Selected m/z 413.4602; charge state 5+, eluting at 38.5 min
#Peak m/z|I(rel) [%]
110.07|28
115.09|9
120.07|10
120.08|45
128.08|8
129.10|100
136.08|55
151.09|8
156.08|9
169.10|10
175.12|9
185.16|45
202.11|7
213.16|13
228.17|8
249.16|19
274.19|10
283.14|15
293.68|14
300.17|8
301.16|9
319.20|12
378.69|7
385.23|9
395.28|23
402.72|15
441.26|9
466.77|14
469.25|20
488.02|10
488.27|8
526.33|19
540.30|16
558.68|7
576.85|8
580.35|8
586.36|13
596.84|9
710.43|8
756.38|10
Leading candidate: IVLYFKLRSKKTPAVKAT
Probability correct: 0.60
Neutral mass: 2062.265 Da
Peak annotations: 120.07 is y_1+; 319.20 is y_3+; 586.36 is y_6+; 293.68 is y_6++; 213.16 is b_2+; 185.16 is a_2+; 120.08 is imm. F; 136.08 is imm. Y

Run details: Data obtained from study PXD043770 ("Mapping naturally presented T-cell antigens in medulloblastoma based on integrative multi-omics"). In terms of species, the sample is from Homo sapiens. Recorded for this sample: material: brain tumor tissue; clinical group: medulloblastoma; extract: HLA class II immunoprecipitation (Tü39 and L243). Keep in mind that nobody digested this sample with a protease before measuring it. The mass spectrometer used was Orbitrap Fusion Lumos, with HCD as the fragmentation method.